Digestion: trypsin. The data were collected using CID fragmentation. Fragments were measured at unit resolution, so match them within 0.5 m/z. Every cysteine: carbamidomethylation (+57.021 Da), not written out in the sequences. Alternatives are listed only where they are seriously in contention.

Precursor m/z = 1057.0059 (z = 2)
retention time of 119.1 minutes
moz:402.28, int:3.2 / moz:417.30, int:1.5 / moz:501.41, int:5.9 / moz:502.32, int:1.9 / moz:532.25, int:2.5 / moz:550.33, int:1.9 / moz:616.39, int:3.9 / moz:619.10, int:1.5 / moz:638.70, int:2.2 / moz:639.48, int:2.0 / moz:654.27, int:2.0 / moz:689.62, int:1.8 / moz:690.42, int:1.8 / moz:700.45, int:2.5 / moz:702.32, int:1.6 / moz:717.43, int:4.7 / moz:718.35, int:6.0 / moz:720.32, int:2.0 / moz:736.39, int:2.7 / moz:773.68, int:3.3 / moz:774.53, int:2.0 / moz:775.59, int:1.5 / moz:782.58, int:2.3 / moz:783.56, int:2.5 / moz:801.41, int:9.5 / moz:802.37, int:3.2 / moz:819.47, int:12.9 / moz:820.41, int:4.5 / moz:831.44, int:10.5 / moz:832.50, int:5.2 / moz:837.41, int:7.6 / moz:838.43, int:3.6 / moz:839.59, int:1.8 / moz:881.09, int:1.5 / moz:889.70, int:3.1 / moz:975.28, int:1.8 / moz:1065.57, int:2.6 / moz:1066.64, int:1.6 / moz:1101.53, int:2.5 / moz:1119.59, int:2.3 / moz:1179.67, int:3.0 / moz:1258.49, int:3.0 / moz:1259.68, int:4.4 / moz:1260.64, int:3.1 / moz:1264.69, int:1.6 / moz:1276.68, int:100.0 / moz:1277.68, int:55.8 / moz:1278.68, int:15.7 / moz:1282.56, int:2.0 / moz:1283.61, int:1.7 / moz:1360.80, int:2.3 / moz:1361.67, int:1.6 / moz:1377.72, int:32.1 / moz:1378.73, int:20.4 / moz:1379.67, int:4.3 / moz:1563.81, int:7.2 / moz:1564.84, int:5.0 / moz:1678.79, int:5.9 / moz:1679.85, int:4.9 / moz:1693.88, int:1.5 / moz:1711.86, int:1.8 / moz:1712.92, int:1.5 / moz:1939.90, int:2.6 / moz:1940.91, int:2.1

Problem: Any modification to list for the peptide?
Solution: None.

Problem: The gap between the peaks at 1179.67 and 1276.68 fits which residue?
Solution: A gap of 97.01 fits proline (P), residue mass 97.05.

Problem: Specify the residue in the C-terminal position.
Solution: Arginine (R).

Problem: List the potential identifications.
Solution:
1. SFTVDWTPNAYNTDVQVR, probability 0.99

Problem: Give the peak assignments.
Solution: y3+ at 402.28; b4-H2O+ at 417.30; y4+ at 501.41; y4+ iso1 at 502.32; b5-H2O+ at 532.25; b5+ at 550.33; y5+ at 616.39; y6-NH3+ at 700.45; y6+ at 717.43; b6-H2O+ at 718.35; b6+ at 736.39; y13++ at 782.58; b7-H2O+ at 819.47; y7+ at 831.44; y7+ iso1 at 832.50; b7+ at 837.41; b7+ iso1 at 838.43; y15++ at 889.70; y9+ at 1065.57; y9+ iso1 at 1066.64; b10-H2O+ at 1101.53; b10+ at 1119.59; y10+ at 1179.67; y11-NH3+ at 1259.68; y11-NH3+ iso1 at 1260.64; y11+ at 1276.68; y11+ iso1 at 1277.68; b11+ at 1282.56; b11+ iso1 at 1283.61; y12-NH3+ at 1360.80; y12-NH3+ iso1 at 1361.67; y12+ at 1377.72; y12+ iso1 at 1378.73; y13+ at 1563.81; y13+ iso1 at 1564.84; y14+ at 1678.79; y14+ iso1 at 1679.85; b15+ at 1711.86; b15+ iso1 at 1712.92

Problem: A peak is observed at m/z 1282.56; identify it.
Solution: What appears at m/z 1282.56 is b11+, namely the first 11 residues (SFTVDWTPNAY), charge 1+.

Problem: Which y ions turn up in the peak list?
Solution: y3, y4, y5, y6, y7, y9, y10, y11, y12, y13, y14 and y15.